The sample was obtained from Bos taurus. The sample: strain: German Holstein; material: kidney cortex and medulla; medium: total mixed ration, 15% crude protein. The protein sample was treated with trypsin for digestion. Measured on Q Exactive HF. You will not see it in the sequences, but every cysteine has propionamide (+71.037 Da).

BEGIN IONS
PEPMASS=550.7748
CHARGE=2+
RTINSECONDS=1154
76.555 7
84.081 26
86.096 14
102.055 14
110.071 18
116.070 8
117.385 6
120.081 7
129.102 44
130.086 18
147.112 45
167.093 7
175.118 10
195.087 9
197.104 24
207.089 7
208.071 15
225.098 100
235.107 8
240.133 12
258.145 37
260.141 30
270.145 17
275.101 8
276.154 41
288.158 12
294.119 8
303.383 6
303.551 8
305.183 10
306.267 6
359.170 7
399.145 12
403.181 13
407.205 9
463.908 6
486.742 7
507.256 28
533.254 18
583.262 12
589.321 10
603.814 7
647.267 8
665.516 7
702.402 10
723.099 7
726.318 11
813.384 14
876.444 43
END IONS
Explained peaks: 147.112 -> y1 +K | 276.154 -> y2 +E | 589.321 -> y5 +AE[Methyl]V | 702.402 -> y6 +I | 876.444 -> y7 +C | 507.256 -> y8++ +H | 225.098 -> b2 +SH | 399.145 -> b3 +C | 583.262 -> b5 +IA | 726.318 -> b6 +E[Methyl] | 129.102 -> y1-H2O | 130.086 -> y1-NH3 | 258.145 -> y2-H2O | 207.089 -> b2-H2O | 197.104 -> a2 | 84.081 -> Imm-K-NH3 | 86.096 -> Imm-L/I | 102.055 -> Imm-E | 110.071 -> Imm-H
Top candidate: SHCIAE[Methyl]VEK [0.90]
PTMs: methylation on E6 | Backbone bonds with an ion: 8 of 8 | Source protein: Albumin (ALB, P02769) | Taxon: Bos taurus | Measured neutral mass: 1099.535 Da | Residues the ladder does not order: none